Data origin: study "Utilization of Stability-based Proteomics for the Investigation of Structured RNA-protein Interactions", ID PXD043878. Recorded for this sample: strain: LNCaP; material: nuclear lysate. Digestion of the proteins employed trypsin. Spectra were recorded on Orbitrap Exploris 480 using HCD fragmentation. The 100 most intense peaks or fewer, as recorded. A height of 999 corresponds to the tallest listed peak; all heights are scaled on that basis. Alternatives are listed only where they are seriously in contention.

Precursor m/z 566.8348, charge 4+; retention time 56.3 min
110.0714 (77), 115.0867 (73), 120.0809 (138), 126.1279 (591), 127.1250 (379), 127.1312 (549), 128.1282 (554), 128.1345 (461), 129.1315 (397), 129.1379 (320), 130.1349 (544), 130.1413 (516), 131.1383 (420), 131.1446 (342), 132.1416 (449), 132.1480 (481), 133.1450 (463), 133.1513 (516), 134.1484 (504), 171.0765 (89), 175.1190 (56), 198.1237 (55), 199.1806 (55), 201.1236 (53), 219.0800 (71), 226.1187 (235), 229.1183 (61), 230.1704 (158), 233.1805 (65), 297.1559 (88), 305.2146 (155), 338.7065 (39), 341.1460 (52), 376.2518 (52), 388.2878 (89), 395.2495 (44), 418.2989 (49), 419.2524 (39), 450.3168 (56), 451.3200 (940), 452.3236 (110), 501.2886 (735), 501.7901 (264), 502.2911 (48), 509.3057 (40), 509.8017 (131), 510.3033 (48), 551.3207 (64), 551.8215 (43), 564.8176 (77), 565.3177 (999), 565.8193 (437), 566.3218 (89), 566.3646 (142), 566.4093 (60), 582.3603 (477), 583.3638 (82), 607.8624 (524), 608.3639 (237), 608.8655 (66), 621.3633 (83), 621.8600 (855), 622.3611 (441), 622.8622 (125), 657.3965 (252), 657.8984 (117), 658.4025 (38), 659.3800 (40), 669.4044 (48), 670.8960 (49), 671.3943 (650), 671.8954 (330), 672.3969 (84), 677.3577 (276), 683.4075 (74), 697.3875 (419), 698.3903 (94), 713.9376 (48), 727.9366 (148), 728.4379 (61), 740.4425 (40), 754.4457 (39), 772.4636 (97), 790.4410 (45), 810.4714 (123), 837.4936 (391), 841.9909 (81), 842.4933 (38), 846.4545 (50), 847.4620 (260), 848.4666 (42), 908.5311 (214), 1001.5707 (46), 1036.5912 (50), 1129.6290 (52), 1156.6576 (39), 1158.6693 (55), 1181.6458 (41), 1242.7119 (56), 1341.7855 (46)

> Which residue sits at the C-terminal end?
K, that is, lysine.

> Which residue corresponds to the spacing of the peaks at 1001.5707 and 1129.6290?
Gap: 128.0583 | Match: glutamine (Q) | Residue mass: 128.0586

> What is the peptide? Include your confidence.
{"(+304.21)-GTGRIPDQLVILDMK(+304.21)": 0.99}

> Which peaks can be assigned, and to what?
| m/z | ion |
|---|---|
| 451.3200 | y1 |
| 582.3603 | y2 |
| 697.3875 | y3 |
| 810.4714 | y4 |
| 338.7065 | b4²⁺ |
| 395.2495 | b5²⁺ |
| 1001.5707 | b7 |
| 501.2886 | b7²⁺ |
| 1129.6290 | b8 |
| 1242.7119 | b9 |
| 621.8600 | b9²⁺ |
| 1341.7855 | b10 |
| 671.3943 | b10²⁺ |
| 727.9366 | b11²⁺ |
| 841.9909 | b13²⁺ |
| 659.3800 | b4-NH3 |
| 772.4636 | b5-NH3 |
| 201.1236 | int. LD-CO |
| 229.1183 | int. LD |
| 341.1460 | int. PDQ |
| 305.2146 | tag ion |
| 126.1279 | reporter |
| 127.1250 | reporter |
| 127.1312 | reporter |
| 128.1282 | reporter |
| 128.1345 | reporter |
| 129.1315 | reporter |
| 129.1379 | reporter |
| 130.1349 | reporter |
| 130.1413 | reporter |
| 131.1383 | reporter |
| 131.1446 | reporter |
| 132.1416 | reporter |
| 132.1480 | reporter |
| 133.1450 | reporter |
| 133.1513 | reporter |
| 134.1484 | reporter |
| 452.3236 | y1 iso1 |
| 501.7901 | b7²⁺ iso1 |
| 502.2911 | b7²⁺ iso2 |
| 583.3638 | y2 iso1 |
| 622.3611 | b9²⁺ iso1 |
| 622.8622 | b9²⁺ iso2 |
| 671.8954 | b10²⁺ iso1 |
| 672.3969 | b10²⁺ iso2 |
| 698.3903 | y3 iso1 |
| 728.4379 | b11²⁺ iso1 |
| 842.4933 | b13²⁺ iso1 |

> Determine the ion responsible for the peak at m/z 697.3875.
The ion at m/z 697.3875 is y3, corresponding to the last 3 residues (DMK), charge 1+.

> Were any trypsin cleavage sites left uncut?
1 left uncut: after R4.

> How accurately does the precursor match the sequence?
Calculated m/z: 566.8378; error: -5.2 ppm.